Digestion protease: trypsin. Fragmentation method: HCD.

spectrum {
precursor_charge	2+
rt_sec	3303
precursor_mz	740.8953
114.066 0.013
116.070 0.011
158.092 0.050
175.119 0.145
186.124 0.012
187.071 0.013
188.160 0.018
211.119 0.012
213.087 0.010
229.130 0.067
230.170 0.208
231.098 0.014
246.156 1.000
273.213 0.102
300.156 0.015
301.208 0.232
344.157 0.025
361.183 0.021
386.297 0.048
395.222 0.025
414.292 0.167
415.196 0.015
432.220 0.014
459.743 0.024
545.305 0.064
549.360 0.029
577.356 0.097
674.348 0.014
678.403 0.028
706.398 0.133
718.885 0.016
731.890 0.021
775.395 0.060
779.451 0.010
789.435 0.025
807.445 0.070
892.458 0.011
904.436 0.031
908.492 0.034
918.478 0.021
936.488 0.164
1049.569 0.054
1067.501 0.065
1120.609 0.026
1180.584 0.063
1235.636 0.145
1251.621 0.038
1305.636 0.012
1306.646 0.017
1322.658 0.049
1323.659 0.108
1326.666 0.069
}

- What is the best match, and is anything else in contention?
  [TMT6plex]-ALYETELADAR (high, 99%)

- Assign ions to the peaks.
  158.092 y1-NH3, 175.119 y1, 187.071 int(AD), 213.087 int(ET-H2O), 229.130 y2-NH3, 230.170 whole tag, 231.098 int(ET), 246.156 y2, 273.213 a1, 300.156 int(LAD), 301.208 b1, 344.157 y3-NH3, 361.183 y3, 386.297 a2, 414.292 b2, 415.196 y4-NH3, 432.220 y4, 545.305 y5, 549.360 a3, 577.356 b3, 674.348 y6, 678.403 a4, 706.398 b4, 731.890 prec-H2O++, 775.395 y7, 779.451 a5, 789.435 b5-H2O, 807.445 b5, 904.436 y8, 908.492 a6, 918.478 b6-H2O, 936.488 b6, 1049.569 b7, 1067.501 y9, 1120.609 b8, 1180.584 y10, 1235.636 b9

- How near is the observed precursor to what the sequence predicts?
  With a calculated m/z of 740.8959, the error comes to -0.8 ppm.

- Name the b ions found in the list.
  b1, b2, b3, b4, b5, b6, b7, b8 and b9.

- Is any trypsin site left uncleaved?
  There are none.